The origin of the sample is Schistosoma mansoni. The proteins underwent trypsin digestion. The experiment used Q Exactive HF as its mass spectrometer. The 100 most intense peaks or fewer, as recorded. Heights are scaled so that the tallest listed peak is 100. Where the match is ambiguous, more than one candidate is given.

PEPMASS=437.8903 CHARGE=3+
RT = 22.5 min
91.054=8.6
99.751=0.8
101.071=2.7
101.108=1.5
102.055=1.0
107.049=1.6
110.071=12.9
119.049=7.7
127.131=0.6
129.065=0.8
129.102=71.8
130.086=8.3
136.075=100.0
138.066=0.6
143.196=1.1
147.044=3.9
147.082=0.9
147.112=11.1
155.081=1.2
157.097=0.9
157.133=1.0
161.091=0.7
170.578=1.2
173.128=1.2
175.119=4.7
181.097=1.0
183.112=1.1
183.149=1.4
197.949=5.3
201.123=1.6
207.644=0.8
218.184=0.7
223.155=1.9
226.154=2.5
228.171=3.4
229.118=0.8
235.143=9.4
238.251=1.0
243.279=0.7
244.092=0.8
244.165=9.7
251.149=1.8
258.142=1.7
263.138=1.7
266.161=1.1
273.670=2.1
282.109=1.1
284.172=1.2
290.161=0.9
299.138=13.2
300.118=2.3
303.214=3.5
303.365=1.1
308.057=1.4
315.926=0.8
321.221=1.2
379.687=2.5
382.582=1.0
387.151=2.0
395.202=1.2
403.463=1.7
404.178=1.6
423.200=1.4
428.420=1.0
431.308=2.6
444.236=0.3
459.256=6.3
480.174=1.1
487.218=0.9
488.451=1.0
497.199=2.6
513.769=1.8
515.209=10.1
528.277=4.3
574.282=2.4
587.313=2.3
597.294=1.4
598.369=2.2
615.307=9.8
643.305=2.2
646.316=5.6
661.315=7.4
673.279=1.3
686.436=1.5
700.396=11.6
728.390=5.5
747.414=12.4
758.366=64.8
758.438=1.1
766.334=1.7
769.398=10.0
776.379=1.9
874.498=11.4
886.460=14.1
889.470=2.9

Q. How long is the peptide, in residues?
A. 11 residues long.

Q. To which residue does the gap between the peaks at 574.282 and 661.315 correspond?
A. The peaks are 87.033 apart, matching serine (S) with residue mass 87.032.

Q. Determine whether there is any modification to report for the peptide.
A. Negative.

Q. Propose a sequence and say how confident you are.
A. YYVKPSDSQPK
ID confidence: 99%

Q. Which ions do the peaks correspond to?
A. 101.071 (imm(Q)), 101.108 (imm(K)), 129.102 (y1-18), 130.086 (y1-17), 136.075 (imm(Y)), 147.112 (y1), 226.154 (y2-18), 228.171 (VK internal), 235.143 (YV-28 internal), 244.165 (y2), 263.138 (YV internal), 282.109 (PSD-18 internal), 299.138 (a2), 300.118 (PSD internal), 379.687 (y7^2), 387.151 (PSDS internal), 459.256 (y4), 515.209 (PSDSQ internal), 574.282 (y5), 643.305 (y6-18), 661.315 (y6), 758.366 (y7), 886.460 (y8)

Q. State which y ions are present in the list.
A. y1, y2, y4, y5, y6, y7 and y8.

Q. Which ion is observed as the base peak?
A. At m/z 136.075: imm(Y), corresponding to the immonium ion of tyrosine.

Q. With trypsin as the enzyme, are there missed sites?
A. It has none.

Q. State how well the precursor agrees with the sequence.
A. The error is -1.2 ppm relative to the theoretical m/z of 437.8908.